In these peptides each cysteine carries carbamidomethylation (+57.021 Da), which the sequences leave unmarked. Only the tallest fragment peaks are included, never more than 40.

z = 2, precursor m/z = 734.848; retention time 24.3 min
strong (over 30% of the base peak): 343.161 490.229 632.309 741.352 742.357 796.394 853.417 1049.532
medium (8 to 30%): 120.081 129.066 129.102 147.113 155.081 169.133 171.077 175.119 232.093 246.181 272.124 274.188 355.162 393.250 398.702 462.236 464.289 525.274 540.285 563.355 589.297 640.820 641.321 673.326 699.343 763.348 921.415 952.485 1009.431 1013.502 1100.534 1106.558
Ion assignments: 175.119 y1, 232.093 b3, 355.162 internal PAGE, 398.702 y8++, 525.274 y11++, 699.343 y7, 796.394 y8, 853.417 y9, 952.485 y10, 1049.532 y11, 1106.558 y12
Hits: {"SGSMGPVGPP(ox)GPAGER": "85%", "SGSMGPVGPPGP(ox)AGER": "5%"}
PTMs: oxidation on P10; Elemental formula: C60H97N19O22S; Calculated mass: 1467.6776 Da; From protein: Collagen alpha-1(XVI) chain (COL16A1, Q07092); Position in protein: 1394-1409; Organism: Homo sapiens; Order not shown by the fragments: S1-S3, P10-E15

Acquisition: Taxon: Homo sapiens. Sample conditions: material: aortic valve leaflet; extract: 4 M guanidine hydrochloride extract (core matrisome), deglycosylated. The protease used was trypsin. The instrument was Q Exactive HF, and the fragmentation method was HCD.